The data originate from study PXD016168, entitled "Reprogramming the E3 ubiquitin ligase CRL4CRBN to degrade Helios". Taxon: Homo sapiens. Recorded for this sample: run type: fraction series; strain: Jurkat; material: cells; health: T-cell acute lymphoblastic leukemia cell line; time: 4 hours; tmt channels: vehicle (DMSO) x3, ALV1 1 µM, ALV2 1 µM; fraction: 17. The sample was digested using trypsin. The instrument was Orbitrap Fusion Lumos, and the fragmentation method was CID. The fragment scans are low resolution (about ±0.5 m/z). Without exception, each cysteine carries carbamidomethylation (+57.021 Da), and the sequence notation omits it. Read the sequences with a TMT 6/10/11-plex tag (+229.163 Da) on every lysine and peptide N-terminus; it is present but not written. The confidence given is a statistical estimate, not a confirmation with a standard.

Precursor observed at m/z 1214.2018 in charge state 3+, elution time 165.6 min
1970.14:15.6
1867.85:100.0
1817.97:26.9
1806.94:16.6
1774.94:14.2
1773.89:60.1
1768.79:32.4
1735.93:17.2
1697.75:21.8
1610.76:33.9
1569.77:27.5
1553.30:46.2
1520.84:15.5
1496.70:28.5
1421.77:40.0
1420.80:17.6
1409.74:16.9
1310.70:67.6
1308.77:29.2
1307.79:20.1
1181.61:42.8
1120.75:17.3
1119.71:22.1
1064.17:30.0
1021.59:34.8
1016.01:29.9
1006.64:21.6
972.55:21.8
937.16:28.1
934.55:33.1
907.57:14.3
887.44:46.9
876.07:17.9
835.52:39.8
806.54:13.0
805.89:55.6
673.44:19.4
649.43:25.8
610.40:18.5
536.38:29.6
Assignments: 536.38 y(2); 649.43 y(3); 835.52 y(4); 1409.74 y(9); 1569.77 y(10); 1773.89 y(12); 887.44 y(12) 2+; 937.16 y(13) 2+; 972.55 y(14) 2+; 1016.01 y(15) 2+; 673.44 b(4); 1610.76 b(12); 805.89 b(12) 2+; 1697.75 b(13); 1768.79 b(14); 1867.85 b(15); 1496.70 b(24) 2+; 1553.30 b(25) 2+; 876.07 b(14)-H2O 2+; 934.55 b(6) or b(15) 2+; 1021.59 y(6) or b(7); 1181.61 y(7) or b(8); 1774.94 y(12) iso1
ID: SEQVCTSCEDNASAVGFCVECGEWLCK
Confidence: 99%
Modified residues: only the fixed ones
Formula: C144[13C]8H236N38[15N]2O53S5
Species: Homo sapiens
Neutral mass: 3639.584 Da
Residues whose order the peaks leave open: S1-V4, C5-A12, G16-F17, V19-E23, C26-K27